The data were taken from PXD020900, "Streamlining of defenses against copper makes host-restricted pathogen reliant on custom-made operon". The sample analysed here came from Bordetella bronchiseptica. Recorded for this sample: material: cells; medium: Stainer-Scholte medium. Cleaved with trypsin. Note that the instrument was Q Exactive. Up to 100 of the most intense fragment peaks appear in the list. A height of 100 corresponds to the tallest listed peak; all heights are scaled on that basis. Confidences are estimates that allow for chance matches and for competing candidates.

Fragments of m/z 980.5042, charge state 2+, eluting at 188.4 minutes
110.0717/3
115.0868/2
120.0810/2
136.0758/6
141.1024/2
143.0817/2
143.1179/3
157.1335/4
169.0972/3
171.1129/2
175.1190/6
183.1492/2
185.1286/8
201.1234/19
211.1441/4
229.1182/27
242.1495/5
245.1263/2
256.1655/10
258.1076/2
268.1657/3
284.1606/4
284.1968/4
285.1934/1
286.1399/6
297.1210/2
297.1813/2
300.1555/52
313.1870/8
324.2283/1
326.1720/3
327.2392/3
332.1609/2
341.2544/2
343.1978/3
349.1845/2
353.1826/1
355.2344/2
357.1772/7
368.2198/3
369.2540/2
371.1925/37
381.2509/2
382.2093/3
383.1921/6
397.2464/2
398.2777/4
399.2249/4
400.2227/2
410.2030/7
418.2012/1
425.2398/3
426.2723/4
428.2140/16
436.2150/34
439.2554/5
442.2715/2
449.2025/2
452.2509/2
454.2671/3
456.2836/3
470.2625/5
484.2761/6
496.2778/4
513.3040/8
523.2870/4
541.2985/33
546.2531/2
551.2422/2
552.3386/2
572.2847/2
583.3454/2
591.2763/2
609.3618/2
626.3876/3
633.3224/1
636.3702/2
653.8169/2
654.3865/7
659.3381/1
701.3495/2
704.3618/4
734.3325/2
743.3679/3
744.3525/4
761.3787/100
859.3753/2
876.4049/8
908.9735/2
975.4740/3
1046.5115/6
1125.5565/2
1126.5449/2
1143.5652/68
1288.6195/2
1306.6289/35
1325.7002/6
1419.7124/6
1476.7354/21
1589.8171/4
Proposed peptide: DIAALGIYPAVDPLDSSSR
Posterior probability: 99%
Precursor mass error: -0.5 ppm
Intensity explained: 83%
Bond coverage: 15 of 18
Precursor neutral mass: 1958.994 Da
Order not fixed by the main ion series: D1-I2, P13-L14
Identified fragments: y1 175.12, y3 349.18, y4 436.22, y5 551.24, y7 761.38, y8 876.40, y9 975.47, y10 1046.51, y11 1143.57, y11²⁺ 572.28, y12 1306.63, y12²⁺ 653.82, y13 1419.71, y14 1476.74, y15 1589.82, b2 229.12, b3 300.16, b4 371.19, b5 484.28, b6 541.30, b7 654.39, y2-NH3 245.13, y4-H2O 418.20, y7-H2O 743.37, y7-NH3 744.35, y8-NH3 859.38, y11-H2O 1125.56, y11-NH3 1126.54, y12-H2O 1288.62, y13-H2O²⁺ 701.35, b4-H2O 353.18, b6-H2O 523.29, b7-H2O 636.37, a2 201.12, a4 343.20, a5 456.28, a6 513.30, a7 626.39, int(AA-CO) 115.09, int(PA-CO) 141.10, int(AA) 143.08, int(LG-CO) 143.12, int(IA-CO) 157.13, int(PA) 169.10, int(LG) 171.11, int(PL-CO) 183.15, int(IA) 185.13, int(PL) 211.14, int(ALG) 242.15, int(IAA) 256.17, int(PAV) 268.17, int(LGI) 284.20, int(AVD) 286.14, int(AALG) 313.19, int(DPL) 326.17, int(YPA) 332.16, int(ALGI) 355.23, int(PAVD) 383.19, int(VDPL) 425.24, imm(Y) 136.08